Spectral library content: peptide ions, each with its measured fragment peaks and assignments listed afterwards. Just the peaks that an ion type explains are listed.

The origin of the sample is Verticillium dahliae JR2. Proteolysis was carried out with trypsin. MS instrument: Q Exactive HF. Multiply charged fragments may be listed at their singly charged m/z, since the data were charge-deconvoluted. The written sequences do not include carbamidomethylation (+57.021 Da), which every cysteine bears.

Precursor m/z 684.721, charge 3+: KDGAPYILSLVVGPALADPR
155.082 [2] (internal GP)
169.097 [2] (internal AP)
175.119 [6] (y1)
183.112 [1] (internal LS-H2O)
201.123 [1] (internal LS)
226.119 [3] (b2-H2O)
233.129 [2] (internal PY-CO)
244.130 [2] (b2)
254.160 [2] (y2-H2O)
255.146 [3] (y2-NH3)
261.124 [3] (internal PY)
272.172 [100] (y2)
282.182 [1] (internal PAL)
370.210 [1] (y7^2+)
372.190 [7] (b4)
374.208 [4] (internal PYI)
458.235 [2] (y4)
468.245 [7] (internal PALAD)
487.292 [3] (internal PYIL)
571.319 [4] (y5)
632.306 [7] (b6)
642.360 [2] (y6)
739.412 [24] (y7)
745.389 [11] (b7)
796.433 [29] (y8)
858.473 [6] (b8)
895.500 [18] (y9)
927.494 [23] (b9-H2O)
945.505 [13] (b9)
994.568 [4] (y10)
1040.577 [7] (b10-H2O)
1058.587 [16] (b10)
1157.655 [9] (b11)
1256.726 [1] (b12)
Conf.: 0.99

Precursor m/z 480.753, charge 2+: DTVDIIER
72.081 [71] (imm(V))
74.061 [17] (imm(T))
84.045 [16] (imm(E-H2O))
86.097 [85] (imm(L/I))
88.040 [9] (a1)
102.056 [14] (imm(E))
173.128 [16] (internal TV-CO)
175.119 [36] (y1)
189.087 [54] (a2)
199.071 [21] (b2-H2O)
201.124 [12] (internal TV)
217.081 [34] (b2)
298.138 [16] (b3-H2O)
304.161 [10] (y2)
417.246 [25] (y3)
530.331 [55] (y4)
645.358 [100] (y5)
744.426 [44] (y6)
Conf.: 0.99

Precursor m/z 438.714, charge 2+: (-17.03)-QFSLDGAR
84.045 [2] (a1)
86.097 [59] (imm(L/I))
88.039 [2] (imm(D))
120.081 [18] (imm(F))
158.092 [2] (y1-NH3)
173.129 [37] (internal SL-CO)
175.119 [22] (y1)
201.123 [11] (internal SL)
229.118 [2] (internal LD)
231.113 [30] (a2)
246.156 [4] (y2)
259.107 [11] (b2)
303.177 [79] (y3)
316.150 [4] (internal SLD)
318.144 [1] (a3)
328.129 [2] (b3-H2O)
346.139 [13] (b3)
400.192 [6] (y4-H2O)
401.177 [4] (y4-NH3)
418.204 [100] (y4)
531.288 [17] (y5)
600.310 [1] (y6-H2O)
618.323 [16] (y6)
Conf.: 0.99